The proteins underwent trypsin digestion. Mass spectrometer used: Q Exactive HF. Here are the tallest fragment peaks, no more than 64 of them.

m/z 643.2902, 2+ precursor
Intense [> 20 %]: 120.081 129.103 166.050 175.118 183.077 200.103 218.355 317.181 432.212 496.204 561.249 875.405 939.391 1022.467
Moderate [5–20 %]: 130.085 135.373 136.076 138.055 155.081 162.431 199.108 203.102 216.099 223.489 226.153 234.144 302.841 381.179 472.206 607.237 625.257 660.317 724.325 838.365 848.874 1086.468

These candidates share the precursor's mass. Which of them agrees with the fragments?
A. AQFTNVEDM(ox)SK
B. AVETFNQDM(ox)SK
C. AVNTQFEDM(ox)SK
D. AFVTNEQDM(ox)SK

A, which is AQFTNVEDM(ox)SK.

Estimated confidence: 99%
Peaks accounted for: 120.081 is F immonium, 129.103 is y(1)-H2O, 130.085 is y(1)-NH3, 183.077 is b(2)-NH3, 200.103 is b(2), 216.099 is int(TN), 234.144 is y(2), 317.181 is y(3)-CH4SO, 381.179 is y(3), 496.204 is y(4), 561.249 is y(5)-CH4SO, 607.237 is y(5)-H2O, 625.257 is y(5), 660.317 is y(6)-CH4SO, 724.325 is y(6), 838.365 is y(7), 875.405 is y(8)-CH4SO, 939.391 is y(8), 1086.468 is y(9)